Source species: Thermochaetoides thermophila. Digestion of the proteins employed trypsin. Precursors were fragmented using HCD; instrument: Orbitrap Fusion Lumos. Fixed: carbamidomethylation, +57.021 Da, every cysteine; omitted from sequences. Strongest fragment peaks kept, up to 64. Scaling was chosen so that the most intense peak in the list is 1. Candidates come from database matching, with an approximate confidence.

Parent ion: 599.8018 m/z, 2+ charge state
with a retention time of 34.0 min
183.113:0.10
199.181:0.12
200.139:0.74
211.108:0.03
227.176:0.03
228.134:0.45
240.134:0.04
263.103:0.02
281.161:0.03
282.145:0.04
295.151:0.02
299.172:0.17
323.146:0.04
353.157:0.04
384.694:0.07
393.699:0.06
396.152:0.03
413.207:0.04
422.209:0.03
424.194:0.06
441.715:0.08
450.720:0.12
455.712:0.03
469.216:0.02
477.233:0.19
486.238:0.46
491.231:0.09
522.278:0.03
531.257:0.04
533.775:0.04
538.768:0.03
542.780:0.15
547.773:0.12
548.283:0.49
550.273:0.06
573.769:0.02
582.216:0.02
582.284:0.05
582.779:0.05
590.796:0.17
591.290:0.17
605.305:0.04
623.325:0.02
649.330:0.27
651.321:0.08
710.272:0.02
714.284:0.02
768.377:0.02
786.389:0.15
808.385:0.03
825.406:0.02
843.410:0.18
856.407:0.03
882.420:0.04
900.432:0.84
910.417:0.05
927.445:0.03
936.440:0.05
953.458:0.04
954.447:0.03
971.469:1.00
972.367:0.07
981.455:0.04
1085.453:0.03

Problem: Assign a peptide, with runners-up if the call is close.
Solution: NLAGGHTPFER
Assignment confidence: secure

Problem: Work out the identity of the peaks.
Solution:
| m/z | ion |
|---|---|
| 200.139 | a2+ |
| 211.108 | b2-NH3+ |
| 228.134 | b2+ |
| 281.161 | b3-H2O+ |
| 282.145 | b3-NH3+ |
| 299.172 | b3+ |
| 323.146 | internal-AGGH |
| 353.157 | internal-GGHT |
| 384.694 | y6-H2O++ |
| 393.699 | y6++ |
| 422.209 | y7++ |
| 441.715 | y8-H2O++ |
| 450.720 | y8++ |
| 477.233 | y9-H2O++ |
| 486.238 | y9++ |
| 522.278 | a6+ |
| 531.257 | y4-NH3+ |
| 533.775 | y10-H2O++ |
| 542.780 | y10++ |
| 548.283 | y4+ |
| 550.273 | b6+ |
| 590.796 | prec-H2O++ |
| 591.290 | prec-NH3++ |
| 623.325 | a7+ |
| 649.330 | y5+ |
| 651.321 | b7+ |
| 768.377 | y6-H2O+ |
| 786.389 | y6+ |
| 825.406 | y7-H2O+ |
| 843.410 | y7+ |
| 882.420 | y8-H2O+ |
| 900.432 | y8+ |
| 953.458 | y9-H2O+ |
| 954.447 | y9-NH3+ |
| 971.469 | y9+ |

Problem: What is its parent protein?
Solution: Putative UPF0619 GPI-anchored membrane protein (CTHT_0072360, G0SFW3, Chaetomium thermophilum), residues 55 to 65.

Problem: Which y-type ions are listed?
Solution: y4, y5, y6, y7, y8, y9 and y10.